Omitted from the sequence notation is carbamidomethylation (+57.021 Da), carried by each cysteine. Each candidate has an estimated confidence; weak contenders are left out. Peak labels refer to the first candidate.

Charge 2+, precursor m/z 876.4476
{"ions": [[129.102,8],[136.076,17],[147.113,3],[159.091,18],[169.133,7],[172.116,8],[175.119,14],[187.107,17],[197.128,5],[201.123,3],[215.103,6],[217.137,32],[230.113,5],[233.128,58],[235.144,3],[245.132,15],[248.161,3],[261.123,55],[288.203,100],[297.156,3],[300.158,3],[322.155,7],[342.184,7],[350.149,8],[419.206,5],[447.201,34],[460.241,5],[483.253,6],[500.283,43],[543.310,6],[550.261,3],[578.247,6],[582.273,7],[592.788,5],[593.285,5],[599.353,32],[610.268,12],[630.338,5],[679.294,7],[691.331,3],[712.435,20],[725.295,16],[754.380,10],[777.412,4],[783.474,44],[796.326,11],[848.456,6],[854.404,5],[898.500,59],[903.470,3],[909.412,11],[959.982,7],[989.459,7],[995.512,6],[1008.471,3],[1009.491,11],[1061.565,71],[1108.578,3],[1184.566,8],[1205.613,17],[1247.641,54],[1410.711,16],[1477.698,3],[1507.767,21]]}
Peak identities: {"175.119": "y1", "288.203": "y2", "500.283": "y4", "599.353": "y5", "712.435": "y6", "783.474": "y7", "898.500": "y8", "1061.565": "y9", "1247.641": "y10", "1410.711": "y11", "1507.767": "y12", "754.380": "y12^2+", "245.132": "b2", "342.184": "b3", "691.331": "b5", "483.253": "y4-NH3", "217.137": "a2", "169.133": "internal VP-CO", "197.128": "internal VP", "233.128": "internal PY-CO", "261.123": "internal PY", "300.158": "internal DAI", "322.155": "internal YW-CO", "350.149": "internal YW", "447.201": "internal PYW", "610.268": "internal PYWY", "725.295": "internal PYWYD", "796.326": "internal PYWYDA", "136.076": "Imm-Y", "159.091": "Imm-W"}
Plausible peptides:
1. MLPYWYDAIVPDLR, probability 0.99
PTMs: none
Elemental formula: C84H122N18O21S
Precursor error: +3.1 ppm
Source protein: 2,3-bisphosphoglycerate-dependent phosphoglycerate mutase (gpmA, Q0RS35)
Species: Frankia alni
Observed mass: 1750.881 Da

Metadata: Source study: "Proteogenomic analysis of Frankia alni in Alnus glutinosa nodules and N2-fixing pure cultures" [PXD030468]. The analysed material came from Frankia alni. Sample conditions: strain: ACN14a. Proteolytic enzyme: trypsin. Instrument for these spectra: Q Exactive HF.